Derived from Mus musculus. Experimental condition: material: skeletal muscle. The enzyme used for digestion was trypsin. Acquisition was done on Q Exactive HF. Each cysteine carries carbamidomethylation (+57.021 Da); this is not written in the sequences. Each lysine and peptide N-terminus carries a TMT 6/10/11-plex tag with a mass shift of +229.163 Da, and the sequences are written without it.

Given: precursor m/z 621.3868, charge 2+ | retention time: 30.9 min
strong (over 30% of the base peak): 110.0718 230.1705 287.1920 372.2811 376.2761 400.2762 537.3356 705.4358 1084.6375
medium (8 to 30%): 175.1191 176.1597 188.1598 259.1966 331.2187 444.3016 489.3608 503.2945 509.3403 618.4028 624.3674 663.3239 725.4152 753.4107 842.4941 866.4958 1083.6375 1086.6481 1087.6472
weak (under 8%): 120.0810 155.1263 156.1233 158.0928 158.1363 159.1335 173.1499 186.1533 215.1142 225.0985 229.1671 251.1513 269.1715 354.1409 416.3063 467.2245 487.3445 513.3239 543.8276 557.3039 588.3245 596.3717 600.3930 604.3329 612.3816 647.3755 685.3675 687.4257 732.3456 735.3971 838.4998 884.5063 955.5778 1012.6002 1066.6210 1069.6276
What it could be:
- GLHSELK	confident, 99%
Modifications: only the fixed ones
Theoretical neutral mass: 1240.7545 Da
Error: +3.6 ppm
Explained intensity: 66%
Bonds covered: 6 of 6
Taxon: Mus musculus
Measured neutral mass: 1240.759 Da
Identified fragments: imm H = 110.0718, HS internal = 225.0985, intact tag = 230.1705, LH internal = 251.1513, a1 = 259.1966, b1 = 287.1920, HSE internal = 354.1409, a2 = 372.2811, y1 = 376.2761, b2 = 400.2762, LHSE internal = 467.2245, y2 = 489.3608, a3 = 509.3403, b3 = 537.3356, a4 = 596.3717, y3-H2O = 600.3930, p-H2O^2 = 612.3816, y3 = 618.4028, b4 = 624.3674, y4-H2O = 687.4257, y4 = 705.4358, a5 = 725.4152, b5-H2O = 735.3971, b5 = 753.4107, a6 = 838.4998, y5 = 842.4941, b6 = 866.4958, y6 = 955.5778